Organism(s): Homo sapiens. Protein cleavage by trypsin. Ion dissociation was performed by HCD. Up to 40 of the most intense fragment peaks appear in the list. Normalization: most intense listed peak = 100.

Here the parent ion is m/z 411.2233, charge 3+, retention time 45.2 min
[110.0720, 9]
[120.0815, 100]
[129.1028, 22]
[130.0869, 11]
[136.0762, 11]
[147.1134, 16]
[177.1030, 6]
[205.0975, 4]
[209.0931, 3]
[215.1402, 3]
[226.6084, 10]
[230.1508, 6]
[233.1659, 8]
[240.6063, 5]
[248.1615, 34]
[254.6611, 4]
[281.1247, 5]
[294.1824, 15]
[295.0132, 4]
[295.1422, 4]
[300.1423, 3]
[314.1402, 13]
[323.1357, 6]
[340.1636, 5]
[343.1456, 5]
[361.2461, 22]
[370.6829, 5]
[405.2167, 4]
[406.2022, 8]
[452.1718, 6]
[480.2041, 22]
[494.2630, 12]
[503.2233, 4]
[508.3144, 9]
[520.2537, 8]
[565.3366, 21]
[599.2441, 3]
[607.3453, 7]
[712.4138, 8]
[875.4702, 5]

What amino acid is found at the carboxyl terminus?
Lysine (K)

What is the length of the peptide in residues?
Residues: 10.

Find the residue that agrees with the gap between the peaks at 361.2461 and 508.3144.
Between the peaks lies a gap of 147.0683, matching phenylalanine (F), for which the residue mass is 147.0684.

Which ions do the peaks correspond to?
120.0815: immonium F
129.1028: y1-H2O
130.0869: y1-NH3
136.0762: immonium Y
147.1134: y1
177.1030: int. FG-CO
205.0975: int. FG
215.1402: int. IT
230.1508: y2-H2O
248.1615: y2
254.6611: y4²⁺
340.1636: b3-NH3
361.2461: y3
405.2167: prec-H2O³⁺
503.2233: b4-NH3
508.3144: y4
520.2537: b4
565.3366: y5
875.4702: y7

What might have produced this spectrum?
NNKYFGFITK (99%)

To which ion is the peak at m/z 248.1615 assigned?
Identity of m/z 248.1615: y2 - the last 2 residues (TK), charge 1+.

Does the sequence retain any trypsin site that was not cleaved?
Cleavage did not occur after K3; the total is 1.